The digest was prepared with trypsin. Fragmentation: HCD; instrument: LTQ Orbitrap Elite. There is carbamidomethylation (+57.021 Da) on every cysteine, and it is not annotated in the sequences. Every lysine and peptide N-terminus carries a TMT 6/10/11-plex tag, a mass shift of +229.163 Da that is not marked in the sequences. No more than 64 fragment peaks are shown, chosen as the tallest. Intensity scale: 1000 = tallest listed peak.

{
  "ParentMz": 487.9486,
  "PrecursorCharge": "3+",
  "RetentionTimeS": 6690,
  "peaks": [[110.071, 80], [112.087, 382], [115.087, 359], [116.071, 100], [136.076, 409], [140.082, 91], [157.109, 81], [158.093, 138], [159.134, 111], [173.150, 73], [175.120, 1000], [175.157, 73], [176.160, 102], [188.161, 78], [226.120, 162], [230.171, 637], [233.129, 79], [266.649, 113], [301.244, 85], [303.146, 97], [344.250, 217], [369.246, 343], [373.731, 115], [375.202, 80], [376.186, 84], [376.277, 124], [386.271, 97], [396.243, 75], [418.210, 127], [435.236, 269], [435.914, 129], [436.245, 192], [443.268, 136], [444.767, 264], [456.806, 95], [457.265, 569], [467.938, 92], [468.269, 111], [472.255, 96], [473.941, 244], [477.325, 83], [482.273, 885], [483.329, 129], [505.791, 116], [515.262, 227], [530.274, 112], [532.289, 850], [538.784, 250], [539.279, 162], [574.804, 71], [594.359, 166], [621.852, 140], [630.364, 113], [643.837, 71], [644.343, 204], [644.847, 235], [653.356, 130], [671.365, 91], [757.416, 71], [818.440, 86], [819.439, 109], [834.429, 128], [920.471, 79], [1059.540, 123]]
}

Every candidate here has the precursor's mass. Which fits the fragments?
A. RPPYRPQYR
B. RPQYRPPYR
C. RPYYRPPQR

B - RPQYRPPYR. Matched b and y fragment ions: 4 for A, 7 for B and 4 for C.

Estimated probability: 0.99
Fragment matches:
  175.120 y1
  435.236 y3
  532.289 y4
  266.649 y4++
  538.784 y8++
  386.271 b1
  483.329 b2
  157.109 y1-H2O
  158.093 y1-NH3
  418.210 y3-NH3
  515.262 y4-NH3
  671.365 y5-NH3
  834.429 y6-NH3
  1059.540 y8-NH3
  530.274 y8-NH3++
  594.359 b3-NH3
  757.416 b4-NH3
  457.265 b5-NH3++
  505.791 b6-NH3++
  482.273 precursor-NH3+++
  226.120 int. PQ
  112.087 Imm-R-NH3
  136.076 Imm-Y
  230.171 tag ion